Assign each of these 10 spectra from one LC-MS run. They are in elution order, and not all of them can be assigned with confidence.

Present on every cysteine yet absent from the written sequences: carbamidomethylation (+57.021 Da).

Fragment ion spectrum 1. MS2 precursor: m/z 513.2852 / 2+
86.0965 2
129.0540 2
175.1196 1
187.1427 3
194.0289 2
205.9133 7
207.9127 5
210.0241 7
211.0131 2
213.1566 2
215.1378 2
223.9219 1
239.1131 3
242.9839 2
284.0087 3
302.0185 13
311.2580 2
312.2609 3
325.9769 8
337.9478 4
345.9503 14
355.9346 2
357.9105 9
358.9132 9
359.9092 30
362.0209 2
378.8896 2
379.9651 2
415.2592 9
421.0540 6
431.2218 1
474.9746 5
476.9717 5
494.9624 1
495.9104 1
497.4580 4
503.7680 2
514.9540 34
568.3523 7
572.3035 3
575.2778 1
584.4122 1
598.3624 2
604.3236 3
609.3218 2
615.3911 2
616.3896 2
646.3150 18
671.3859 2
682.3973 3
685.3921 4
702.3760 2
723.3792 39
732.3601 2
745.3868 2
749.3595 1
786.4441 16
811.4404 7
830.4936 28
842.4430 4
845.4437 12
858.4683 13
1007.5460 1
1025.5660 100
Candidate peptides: unidentified
Measured neutral mass: 1024.556 Da

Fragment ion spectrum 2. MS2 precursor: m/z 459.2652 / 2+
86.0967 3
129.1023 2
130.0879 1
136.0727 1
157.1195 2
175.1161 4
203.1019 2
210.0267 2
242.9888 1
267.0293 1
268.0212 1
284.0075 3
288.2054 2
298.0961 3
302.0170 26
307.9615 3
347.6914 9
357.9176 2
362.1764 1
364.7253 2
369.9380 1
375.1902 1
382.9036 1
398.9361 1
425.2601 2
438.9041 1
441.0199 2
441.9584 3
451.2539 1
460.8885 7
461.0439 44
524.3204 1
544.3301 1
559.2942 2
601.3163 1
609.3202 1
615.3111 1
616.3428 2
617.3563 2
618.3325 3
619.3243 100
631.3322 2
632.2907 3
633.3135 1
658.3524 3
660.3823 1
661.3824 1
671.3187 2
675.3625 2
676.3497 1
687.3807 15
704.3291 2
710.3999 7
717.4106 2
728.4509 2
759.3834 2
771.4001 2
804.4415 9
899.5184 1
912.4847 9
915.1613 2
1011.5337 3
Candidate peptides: none found
Measured neutral mass: 916.516 Da

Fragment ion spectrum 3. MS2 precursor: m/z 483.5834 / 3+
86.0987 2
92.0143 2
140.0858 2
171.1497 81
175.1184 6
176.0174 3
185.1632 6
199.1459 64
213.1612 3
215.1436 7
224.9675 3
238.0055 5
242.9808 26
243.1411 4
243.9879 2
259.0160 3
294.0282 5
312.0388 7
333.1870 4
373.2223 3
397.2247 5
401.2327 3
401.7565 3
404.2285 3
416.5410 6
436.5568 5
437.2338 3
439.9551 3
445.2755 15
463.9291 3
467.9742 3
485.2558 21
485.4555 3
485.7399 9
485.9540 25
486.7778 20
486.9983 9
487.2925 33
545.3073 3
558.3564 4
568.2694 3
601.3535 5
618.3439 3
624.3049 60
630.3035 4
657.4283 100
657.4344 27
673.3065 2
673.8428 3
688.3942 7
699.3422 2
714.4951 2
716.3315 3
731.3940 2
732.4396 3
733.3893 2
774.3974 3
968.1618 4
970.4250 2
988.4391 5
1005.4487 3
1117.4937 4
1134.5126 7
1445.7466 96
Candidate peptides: unassigned
Measured neutral mass: 1447.728 Da

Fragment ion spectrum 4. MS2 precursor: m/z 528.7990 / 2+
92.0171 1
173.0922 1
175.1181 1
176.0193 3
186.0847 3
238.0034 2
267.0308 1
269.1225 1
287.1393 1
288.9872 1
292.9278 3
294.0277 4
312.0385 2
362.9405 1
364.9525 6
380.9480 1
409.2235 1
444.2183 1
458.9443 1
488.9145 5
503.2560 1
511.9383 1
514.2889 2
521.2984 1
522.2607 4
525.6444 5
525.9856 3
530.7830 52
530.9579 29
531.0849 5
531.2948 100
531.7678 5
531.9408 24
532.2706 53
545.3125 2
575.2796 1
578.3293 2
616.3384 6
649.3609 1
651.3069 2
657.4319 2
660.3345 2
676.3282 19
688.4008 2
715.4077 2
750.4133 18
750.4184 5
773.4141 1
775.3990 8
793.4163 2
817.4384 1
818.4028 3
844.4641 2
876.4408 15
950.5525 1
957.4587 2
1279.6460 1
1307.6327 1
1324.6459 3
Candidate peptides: no reliable match
Measured neutral mass: 1055.583 Da

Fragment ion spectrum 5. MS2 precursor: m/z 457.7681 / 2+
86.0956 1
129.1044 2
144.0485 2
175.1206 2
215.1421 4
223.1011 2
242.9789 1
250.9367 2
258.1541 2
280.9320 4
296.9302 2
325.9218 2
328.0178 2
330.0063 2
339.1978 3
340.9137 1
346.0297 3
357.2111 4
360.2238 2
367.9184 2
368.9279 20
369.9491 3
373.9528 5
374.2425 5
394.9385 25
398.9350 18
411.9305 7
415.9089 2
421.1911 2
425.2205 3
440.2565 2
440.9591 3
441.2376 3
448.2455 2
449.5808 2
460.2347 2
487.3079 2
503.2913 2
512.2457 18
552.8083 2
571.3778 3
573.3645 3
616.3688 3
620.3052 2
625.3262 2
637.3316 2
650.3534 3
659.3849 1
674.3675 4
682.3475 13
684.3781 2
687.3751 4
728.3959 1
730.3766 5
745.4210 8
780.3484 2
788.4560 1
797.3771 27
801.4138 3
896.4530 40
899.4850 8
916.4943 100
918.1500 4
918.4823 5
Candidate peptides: unknown
Measured neutral mass: 913.522 Da

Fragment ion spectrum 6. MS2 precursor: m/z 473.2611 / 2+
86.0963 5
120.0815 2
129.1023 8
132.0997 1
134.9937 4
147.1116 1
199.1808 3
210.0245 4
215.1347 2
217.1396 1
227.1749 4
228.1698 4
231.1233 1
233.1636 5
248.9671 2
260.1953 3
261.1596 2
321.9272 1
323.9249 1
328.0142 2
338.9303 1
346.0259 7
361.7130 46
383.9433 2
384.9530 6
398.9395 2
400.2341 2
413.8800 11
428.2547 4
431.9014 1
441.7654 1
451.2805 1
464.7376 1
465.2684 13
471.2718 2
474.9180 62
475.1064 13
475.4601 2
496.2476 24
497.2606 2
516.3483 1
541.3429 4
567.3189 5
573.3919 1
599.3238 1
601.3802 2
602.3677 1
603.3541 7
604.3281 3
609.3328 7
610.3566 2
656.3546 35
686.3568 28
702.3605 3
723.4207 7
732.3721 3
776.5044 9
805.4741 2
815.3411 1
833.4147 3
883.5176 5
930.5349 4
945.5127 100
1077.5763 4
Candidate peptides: no peptide assigned
Measured neutral mass: 944.508 Da

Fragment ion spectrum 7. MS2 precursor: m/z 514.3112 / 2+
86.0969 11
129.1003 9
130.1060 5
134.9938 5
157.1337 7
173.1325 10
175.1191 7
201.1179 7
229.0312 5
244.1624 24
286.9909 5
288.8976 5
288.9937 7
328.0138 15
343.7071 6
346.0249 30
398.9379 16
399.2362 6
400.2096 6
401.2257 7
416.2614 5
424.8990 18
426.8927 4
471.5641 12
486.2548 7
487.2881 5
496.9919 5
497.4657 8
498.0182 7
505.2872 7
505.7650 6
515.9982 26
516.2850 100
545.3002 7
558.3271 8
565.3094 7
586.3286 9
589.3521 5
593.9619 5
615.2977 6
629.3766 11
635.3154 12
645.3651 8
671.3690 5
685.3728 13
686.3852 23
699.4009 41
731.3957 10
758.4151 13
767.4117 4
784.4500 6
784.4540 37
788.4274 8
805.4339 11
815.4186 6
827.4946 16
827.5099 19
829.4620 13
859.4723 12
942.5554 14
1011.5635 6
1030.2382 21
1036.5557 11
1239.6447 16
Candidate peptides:
- KSLLDNLPK (tentative, 50%)
Measured neutral mass: 1026.608 Da
Fragment annotation:
244.1624 → y2 +PK
699.4009 → y6
671.3690 → b6
784.4540 → b7 +L
129.1003 → y1-H2O
86.0969 → imm L/I

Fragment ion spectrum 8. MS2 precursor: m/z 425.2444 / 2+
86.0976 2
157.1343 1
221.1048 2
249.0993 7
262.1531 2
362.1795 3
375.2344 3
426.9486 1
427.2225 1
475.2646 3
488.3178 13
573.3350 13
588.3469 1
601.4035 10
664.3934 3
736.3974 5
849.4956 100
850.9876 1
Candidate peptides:
- M[Oxidation]TLLLSR (fair, 80%)
Measured neutral mass: 848.474 Da
Fragment annotation:
262.1531 → y2 +SR
375.2344 → y3 +L
488.3178 → y4 +L
601.4035 → y5 +L
362.1795 → b3 +M[Oxidation]TL
475.2646 → b4 +L
588.3469 → b5 +L
849.4956 → prec
86.0976 → imm L/I

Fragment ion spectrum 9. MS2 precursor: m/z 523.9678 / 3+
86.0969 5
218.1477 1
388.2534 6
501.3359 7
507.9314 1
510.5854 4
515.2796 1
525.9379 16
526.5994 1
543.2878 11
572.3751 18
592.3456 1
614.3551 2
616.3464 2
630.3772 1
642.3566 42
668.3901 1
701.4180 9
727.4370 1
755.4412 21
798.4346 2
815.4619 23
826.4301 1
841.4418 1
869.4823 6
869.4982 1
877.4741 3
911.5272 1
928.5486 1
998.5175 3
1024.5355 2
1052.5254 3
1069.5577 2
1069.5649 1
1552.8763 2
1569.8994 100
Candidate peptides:
- KAGENGQVTLAIGIAK (good, 85%)
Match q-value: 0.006 | Protein: ParB/Sulfiredoxin domain-containing protein (PS870_01700, A0A5E7J7G9) | Measured neutral mass: 1568.882 Da
Fragment annotation:
218.1477 → y2 +AK
388.2534 → y4 +GI
501.3359 → y5 +I
572.3751 → y6 +A
998.5175 → b10
1069.5649 → b11 +A
1052.5254 → b11-NH3
86.0969 → imm L/I

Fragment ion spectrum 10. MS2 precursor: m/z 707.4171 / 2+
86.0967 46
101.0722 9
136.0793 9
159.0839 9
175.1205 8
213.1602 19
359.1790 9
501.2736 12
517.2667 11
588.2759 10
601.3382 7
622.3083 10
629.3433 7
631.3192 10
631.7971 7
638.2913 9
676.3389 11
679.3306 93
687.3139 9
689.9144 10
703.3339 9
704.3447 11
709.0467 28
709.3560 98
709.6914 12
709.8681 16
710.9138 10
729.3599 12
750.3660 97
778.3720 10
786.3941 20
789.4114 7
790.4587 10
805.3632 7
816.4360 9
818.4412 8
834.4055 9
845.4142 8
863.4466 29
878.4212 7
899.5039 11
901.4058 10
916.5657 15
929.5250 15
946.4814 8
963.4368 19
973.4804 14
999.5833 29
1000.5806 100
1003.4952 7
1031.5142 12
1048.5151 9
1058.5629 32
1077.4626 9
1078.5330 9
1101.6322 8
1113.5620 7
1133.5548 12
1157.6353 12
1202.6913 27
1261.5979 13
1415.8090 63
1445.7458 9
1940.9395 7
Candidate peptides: not identified
Measured neutral mass: 1412.820 Da

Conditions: Sampled organism(s): Pseudomonas fluorescens. Cultures grown 24 h in BHI broth, pelleted; whole-cell lysates urea-denatured, cysteines alkylated with iodoacetamide, trypsin digested; nanoLC-MS/MS on TripleTOF 6600 with information-dependent acquisition, ProteinPilot search against UniProt P. fluorescens. Sample conditions: material: cells; medium: BHI broth; time: 24 h growth; extract: whole-cell lysate, tryptic digest. Protein cleavage by trypsin. These spectra were measured on TripleTOF 6600.